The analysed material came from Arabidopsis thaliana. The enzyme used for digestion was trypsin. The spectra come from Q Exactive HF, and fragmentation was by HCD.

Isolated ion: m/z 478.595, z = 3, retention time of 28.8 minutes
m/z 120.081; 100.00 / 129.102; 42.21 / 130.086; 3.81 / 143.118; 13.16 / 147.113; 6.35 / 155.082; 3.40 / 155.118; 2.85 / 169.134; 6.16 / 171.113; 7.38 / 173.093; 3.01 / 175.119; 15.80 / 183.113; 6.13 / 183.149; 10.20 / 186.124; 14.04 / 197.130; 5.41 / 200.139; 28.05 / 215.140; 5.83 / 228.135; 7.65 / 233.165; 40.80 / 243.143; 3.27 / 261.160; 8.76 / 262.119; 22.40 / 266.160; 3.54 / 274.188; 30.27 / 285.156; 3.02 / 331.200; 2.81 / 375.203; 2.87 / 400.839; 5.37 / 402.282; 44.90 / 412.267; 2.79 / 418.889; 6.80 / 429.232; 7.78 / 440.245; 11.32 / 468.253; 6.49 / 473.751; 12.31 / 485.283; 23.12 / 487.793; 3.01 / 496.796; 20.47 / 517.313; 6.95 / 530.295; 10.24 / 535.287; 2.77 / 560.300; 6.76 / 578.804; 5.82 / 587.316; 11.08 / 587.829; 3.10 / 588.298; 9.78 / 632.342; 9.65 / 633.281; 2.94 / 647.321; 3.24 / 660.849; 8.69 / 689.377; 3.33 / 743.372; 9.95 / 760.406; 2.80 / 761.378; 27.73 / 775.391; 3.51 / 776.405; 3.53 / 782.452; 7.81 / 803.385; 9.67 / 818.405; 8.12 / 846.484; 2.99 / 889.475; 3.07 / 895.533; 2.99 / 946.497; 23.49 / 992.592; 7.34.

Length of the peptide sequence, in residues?
Number of residues: 12.

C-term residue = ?
Lysine (K).

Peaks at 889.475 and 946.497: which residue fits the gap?
Observed 57.022, residue mass 57.021, matched to glycine (G).

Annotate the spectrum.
{"immonium F": 120.081, "y3": 402.282, "y1-H2O": 129.102, "a2": 233.165, "int(NL-CO)": 200.139, "y6": 761.378, "y8": 946.497, "int(FN)": 262.119, "int(GK)": 186.124, "int(LG-CO)": 143.118, "y8²⁺": 473.751, "y10²⁺": 587.316, "y9²⁺": 530.295, "y6-H2O": 743.372, "y5": 632.342, "b2": 261.160, "y11²⁺": 660.849, "int(NL)": 228.135, "int(LG)": 171.113, "y4": 517.313, "y1": 147.113, "y10-NH3²⁺": 578.804, "y1-NH3": 130.086, "y7": 889.475, "int(NLG)": 285.156, "b3": 375.203}

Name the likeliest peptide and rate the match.
LFNLGKEDDVRK (0.99)

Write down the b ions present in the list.
b2 and b3.

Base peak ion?
The signal at m/z 120.081 corresponds to immonium F, namely the immonium ion of phenylalanine.

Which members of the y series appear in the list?
y1, y3, y4, y5, y6, y7, y8, y9, y10 and y11.

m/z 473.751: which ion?
That's y8²⁺ at m/z 473.751, in other words the last 8 residues (GKEDDVRK), charge 2+.